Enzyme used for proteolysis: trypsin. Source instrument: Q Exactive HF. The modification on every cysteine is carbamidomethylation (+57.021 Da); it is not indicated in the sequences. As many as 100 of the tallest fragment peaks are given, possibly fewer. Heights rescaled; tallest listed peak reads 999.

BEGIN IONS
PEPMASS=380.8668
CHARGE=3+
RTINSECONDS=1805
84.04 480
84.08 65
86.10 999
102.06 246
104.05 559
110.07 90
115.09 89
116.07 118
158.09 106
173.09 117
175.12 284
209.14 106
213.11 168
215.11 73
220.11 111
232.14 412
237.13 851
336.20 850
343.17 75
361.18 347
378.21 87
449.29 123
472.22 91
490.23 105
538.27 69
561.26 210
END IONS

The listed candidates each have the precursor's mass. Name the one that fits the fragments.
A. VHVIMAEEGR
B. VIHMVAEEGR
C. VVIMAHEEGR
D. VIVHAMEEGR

The answer is A.

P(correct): 99%
Peaks accounted for: 86.10 is imm. L/I | 237.13 is b2 | 336.20 is b3 | 104.05 is imm. M | 84.04 is imm. E-H2O | 232.14 is y2 | 361.18 is y3 | 175.12 is y1 | 102.06 is imm. E | 561.26 is y5 | 449.29 is b4 | 209.14 is a2 | 158.09 is y1-NH3 | 490.23 is y4 | 472.22 is y4-H2O | 110.07 is imm. H | 343.17 is y3-H2O | 215.11 is y2-NH3